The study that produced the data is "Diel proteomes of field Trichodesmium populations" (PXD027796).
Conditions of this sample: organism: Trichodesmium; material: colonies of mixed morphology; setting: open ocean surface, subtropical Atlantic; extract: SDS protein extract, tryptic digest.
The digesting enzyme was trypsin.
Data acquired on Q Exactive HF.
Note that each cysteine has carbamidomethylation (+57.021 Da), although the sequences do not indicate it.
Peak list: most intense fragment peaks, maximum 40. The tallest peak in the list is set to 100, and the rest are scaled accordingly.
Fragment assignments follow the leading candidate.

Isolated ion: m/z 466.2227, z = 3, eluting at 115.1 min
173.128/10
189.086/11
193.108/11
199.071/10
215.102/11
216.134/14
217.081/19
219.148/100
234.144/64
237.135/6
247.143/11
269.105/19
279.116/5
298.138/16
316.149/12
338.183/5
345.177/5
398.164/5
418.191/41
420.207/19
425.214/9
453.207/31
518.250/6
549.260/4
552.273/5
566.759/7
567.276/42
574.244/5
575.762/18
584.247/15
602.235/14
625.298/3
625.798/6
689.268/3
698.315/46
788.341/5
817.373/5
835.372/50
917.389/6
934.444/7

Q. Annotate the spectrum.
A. 234.14 [y2 +SK], 420.21 [y4 +GE], 567.28 [y5 +F], 698.32 [y6 +M], 835.37 [y7 +H], 418.19 [y7^2+], 934.44 [y8 +V], 518.25 [y9^2+ +T], 575.76 [y10^2+ +D], 625.30 [y11^2+ +V], 247.14 [b2 +FV], 216.13 [y2-18], 345.18 [y3-18], 549.26 [y5-18], 566.76 [y10-18^2+], 219.15 [a2], 189.09 [DT-28 internal], 199.07 [DT-18 internal], 215.10 [VD internal], 217.08 [DT internal], 237.14 [VH internal], 269.11 [HM internal], 279.12 [MF internal], 298.14 [VDT-18 internal], 316.15 [VDT internal], 338.18 [TVH internal], 453.21 [DTVH internal]

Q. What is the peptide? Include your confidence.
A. FVDTVHMFGESK
Assignment confidence: confident
Lower-ranked matches: none found

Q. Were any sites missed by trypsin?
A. Zero.

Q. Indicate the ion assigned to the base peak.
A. Assignment for m/z 219.148: a2, i.e. the first 2 residues (FV), charge 1+, minus CO.

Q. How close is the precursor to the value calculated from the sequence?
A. Calculation gives m/z 466.2237, hence an error of -2.2 ppm.

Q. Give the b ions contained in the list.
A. b2.